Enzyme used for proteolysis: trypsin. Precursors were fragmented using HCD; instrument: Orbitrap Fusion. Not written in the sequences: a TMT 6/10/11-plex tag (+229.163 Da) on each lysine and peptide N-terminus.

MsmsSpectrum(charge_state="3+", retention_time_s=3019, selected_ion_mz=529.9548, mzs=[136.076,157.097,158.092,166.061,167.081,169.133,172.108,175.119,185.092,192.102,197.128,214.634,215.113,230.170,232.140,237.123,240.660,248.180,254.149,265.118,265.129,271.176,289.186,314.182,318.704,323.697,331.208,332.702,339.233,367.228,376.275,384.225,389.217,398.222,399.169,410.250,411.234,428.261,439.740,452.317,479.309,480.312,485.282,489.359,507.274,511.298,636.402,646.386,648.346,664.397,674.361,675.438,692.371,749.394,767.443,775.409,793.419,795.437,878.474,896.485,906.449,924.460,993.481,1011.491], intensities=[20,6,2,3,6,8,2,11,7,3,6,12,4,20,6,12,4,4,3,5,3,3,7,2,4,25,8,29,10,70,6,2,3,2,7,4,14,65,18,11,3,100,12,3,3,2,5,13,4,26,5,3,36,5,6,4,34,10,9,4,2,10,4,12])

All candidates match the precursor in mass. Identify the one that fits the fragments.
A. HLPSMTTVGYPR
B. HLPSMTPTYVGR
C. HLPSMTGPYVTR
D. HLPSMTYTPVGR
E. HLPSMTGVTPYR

Candidate D, HLPSMTYTPVGR.

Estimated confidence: firm
Fragment annotation:
* 175.119 = y1
* 232.140 = y2
* 331.208 = y3
* 428.261 = y4
* 214.634 = y4 2+
* 692.371 = y6
* 793.419 = y7
* 924.460 = y8
* 1011.491 = y9
* 367.228 = b1
* 480.312 = b2
* 240.660 = b2 2+
* 289.186 = b3 2+
* 664.397 = b4
* 332.702 = b4 2+
* 795.437 = b5
* 398.222 = b5 2+
* 896.485 = b6
* 158.092 = y1-NH3
* 215.113 = y2-NH3
* 314.182 = y3-NH3
* 410.250 = y4-H2O
* 411.234 = y4-NH3
* 511.298 = y5-H2O
* 674.361 = y6-H2O
* 775.409 = y7-H2O
* 906.449 = y8-H2O
* 993.481 = y9-H2O
* 646.386 = b4-H2O
* 323.697 = b4-H2O 2+
* 389.217 = b5-H2O 2+
* 878.474 = b6-H2O
* 439.740 = b6-H2O 2+
* 339.233 = a1
* 452.317 = a2
* 636.402 = a4
* 767.443 = a5
* 157.097 = int VG
* 167.081 = int PS-H2O
* 169.133 = int PV-CO
* 185.092 = int PS
* 197.128 = int PV
* 237.123 = int TY-CO
* 254.149 = int PVG
* 265.118 = int TY
* 136.076 = imm(Y)
* 230.170 = cleaved tag